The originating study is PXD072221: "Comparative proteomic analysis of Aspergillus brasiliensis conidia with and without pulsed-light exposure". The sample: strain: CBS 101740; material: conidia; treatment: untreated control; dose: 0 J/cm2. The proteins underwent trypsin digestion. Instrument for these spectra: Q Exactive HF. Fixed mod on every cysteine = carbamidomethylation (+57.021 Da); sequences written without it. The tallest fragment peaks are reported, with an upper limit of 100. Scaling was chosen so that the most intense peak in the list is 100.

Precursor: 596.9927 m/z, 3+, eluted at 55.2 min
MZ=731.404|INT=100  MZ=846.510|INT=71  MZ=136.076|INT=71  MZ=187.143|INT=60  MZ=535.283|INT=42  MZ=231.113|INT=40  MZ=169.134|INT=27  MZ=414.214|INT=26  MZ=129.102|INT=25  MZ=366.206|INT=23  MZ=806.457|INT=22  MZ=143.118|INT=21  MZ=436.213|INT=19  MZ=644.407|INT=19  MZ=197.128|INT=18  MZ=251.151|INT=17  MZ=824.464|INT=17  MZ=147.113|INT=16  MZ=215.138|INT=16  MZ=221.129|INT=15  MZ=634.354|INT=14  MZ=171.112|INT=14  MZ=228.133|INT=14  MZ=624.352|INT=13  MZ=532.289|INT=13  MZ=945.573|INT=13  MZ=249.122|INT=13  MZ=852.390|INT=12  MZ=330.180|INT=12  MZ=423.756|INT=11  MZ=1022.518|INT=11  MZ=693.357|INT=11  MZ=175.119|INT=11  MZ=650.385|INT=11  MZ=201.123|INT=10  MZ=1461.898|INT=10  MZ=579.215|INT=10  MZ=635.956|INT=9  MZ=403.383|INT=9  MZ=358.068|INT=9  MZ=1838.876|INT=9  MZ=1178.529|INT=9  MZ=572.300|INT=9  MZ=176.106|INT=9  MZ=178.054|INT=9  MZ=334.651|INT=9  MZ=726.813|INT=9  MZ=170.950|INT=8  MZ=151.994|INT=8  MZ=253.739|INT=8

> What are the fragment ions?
[(175.119, "y1 +R"), (436.213, "y4 +SSS"), (535.283, "y5 +V"), (634.354, "y6 +V"), (731.404, "y7 +P"), (366.206, "y7^2"), (251.151, "b2 +IH"), (414.214, "b3 +Y"), (624.352, "b5 +PL"), (824.464, "b7 +IS"), (806.457, "b7-H2O"), (136.076, "Y immonium")]

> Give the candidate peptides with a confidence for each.
IHYPLISYAPVVSSSR, confident, 99%

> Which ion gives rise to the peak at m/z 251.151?
What appears at m/z 251.151 is b2, namely the first 2 residues (IH), charge 1+.

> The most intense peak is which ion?
The peak at m/z 731.404 is y7: the last 7 residues (PVVSSSR), charge 1+.

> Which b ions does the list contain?
b2, b3, b5 and b7.

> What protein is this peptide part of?
Tubulin alpha chain (ASPBRDRAFT_57527, A0A1L9UBJ2), residues 272 to 287.